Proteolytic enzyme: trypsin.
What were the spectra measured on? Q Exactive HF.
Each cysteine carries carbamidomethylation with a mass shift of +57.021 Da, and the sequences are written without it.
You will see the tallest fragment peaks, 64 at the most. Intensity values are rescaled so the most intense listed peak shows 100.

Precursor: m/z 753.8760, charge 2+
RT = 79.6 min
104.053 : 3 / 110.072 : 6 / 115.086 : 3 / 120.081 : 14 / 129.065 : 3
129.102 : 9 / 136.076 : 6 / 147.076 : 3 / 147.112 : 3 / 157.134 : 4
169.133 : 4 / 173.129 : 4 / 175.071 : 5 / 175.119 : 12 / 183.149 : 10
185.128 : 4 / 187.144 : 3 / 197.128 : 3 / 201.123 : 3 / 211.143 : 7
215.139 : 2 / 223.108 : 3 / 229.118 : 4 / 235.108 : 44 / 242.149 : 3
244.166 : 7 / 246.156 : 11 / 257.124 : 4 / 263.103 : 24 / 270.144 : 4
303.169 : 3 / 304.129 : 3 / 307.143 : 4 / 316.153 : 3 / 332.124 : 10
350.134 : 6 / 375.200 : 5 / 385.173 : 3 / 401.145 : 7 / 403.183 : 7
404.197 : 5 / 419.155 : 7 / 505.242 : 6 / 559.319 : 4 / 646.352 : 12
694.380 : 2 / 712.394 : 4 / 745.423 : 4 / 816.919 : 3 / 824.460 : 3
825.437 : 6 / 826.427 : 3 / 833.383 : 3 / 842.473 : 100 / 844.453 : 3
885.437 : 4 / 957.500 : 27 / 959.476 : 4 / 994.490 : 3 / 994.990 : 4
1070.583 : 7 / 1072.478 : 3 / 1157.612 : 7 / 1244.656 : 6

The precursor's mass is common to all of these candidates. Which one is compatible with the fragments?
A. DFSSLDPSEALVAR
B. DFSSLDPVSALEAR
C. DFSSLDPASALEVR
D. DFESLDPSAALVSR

B, namely DFSSLDPVSALEAR.

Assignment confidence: 0.99
What each peak is: 175.119 y1+, 246.156 y2+, 375.200 y3+, 559.319 y5+, 646.352 y6+, 745.423 y7+, 842.473 y8+, 957.500 y9+, 1070.583 y10+, 1157.612 y11+, 1244.656 y12+, 263.103 b2+, 350.134 b3+, 824.460 y8-H2O+, 332.124 b3-H2O+, 419.155 b4-H2O+, 235.108 a2+, 147.076 internal-SS-CO, 157.134 internal-AL-CO, 169.133 internal-PV-CO, 173.129 internal-SL-CO, 175.071 internal-SS, 185.128 internal-AL, 197.128 internal-PV, 201.123 internal-SL, 229.118 internal-LD, 316.153 internal-SLD, 403.183 internal-SSLD, 120.081 imm(F)